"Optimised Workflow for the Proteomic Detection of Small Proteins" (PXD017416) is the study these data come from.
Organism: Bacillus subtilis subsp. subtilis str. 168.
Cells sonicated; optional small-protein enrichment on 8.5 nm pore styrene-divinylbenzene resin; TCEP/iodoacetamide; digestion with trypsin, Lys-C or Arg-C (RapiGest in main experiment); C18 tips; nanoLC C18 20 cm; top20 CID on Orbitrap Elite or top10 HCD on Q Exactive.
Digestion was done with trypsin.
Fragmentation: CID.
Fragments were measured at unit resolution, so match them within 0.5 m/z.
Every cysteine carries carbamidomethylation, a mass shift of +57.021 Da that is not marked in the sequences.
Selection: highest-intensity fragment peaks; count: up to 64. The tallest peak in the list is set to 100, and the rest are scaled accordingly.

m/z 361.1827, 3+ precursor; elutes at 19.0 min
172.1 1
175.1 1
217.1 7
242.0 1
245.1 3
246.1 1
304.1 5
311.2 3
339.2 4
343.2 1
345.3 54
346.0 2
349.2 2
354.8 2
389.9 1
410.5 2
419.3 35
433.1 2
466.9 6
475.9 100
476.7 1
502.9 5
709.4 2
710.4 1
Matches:
- MLKEFEQ(deam)R - 99%
Elemental formula: C47H76N12O15S
Theoretical neutral mass: 1080.5274 Da
Error: -1.0 ppm
Share of listed intensity explained: 86%
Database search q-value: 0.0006
Protein match: Trigger factor (tig, P80698)
Residues whose order the peaks leave open: E4-F5
Peak identities:
175.1  y1 +R
304.1  y2 +Q(deam)
433.1  y3 +E
709.4  y5 +EF
419.3  y6++ +K
475.9  y7++ +L
245.1  b2 +ML
466.9  y7-H2O++
345.3  a3
710.4  y5 M+1